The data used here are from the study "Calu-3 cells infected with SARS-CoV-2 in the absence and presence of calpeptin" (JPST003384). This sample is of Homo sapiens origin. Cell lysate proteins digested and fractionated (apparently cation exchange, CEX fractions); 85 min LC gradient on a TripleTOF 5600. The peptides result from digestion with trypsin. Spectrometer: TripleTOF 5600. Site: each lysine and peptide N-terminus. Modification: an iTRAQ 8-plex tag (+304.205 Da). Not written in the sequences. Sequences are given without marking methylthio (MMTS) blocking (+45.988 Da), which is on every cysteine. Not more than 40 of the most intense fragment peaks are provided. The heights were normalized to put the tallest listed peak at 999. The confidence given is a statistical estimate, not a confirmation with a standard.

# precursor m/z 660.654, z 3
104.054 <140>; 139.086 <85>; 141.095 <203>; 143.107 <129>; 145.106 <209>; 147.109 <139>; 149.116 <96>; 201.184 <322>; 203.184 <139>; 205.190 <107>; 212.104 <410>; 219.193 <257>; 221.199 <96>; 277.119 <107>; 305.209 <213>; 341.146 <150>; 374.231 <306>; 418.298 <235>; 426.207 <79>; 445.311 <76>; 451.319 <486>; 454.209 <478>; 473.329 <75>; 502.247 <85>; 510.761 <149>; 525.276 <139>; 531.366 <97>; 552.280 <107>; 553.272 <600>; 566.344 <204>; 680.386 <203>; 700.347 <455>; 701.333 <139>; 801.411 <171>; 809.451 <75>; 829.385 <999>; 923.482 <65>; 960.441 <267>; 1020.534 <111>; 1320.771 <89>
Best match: CVFEMPNENDK 99%
PTMs: only the fixed ones; Chemical formula: C70[13C]14H134N20[15N]2O26S3; Calculated monoisotopic mass: 1978.9412 Da; Share of listed intensity explained: 60%; Protein: Vesicle-associated membrane protein-associated protein A (VAPA, Q9P0L0); Residues: 128-138; Measured neutral mass: 1978.940 Da; Order taken from the database: N7-E8
Fragment matches: 451.319 is y_1+; 566.344 is y_2+; 680.386 is y_3+; 923.482 is y_5+; 1020.534 is y_6+; 510.761 is y_6++; 454.209 is b_1+; 553.272 is b_2+; 700.347 is b_3+; 829.385 is b_4+; 960.441 is b_5+; 502.247 is y_6-NH3++; 426.207 is a_1+; 525.276 is a_2+; 212.104 is internal-PN; 277.119 is internal-FE; 341.146 is internal-PNE; 104.054 is imm(M)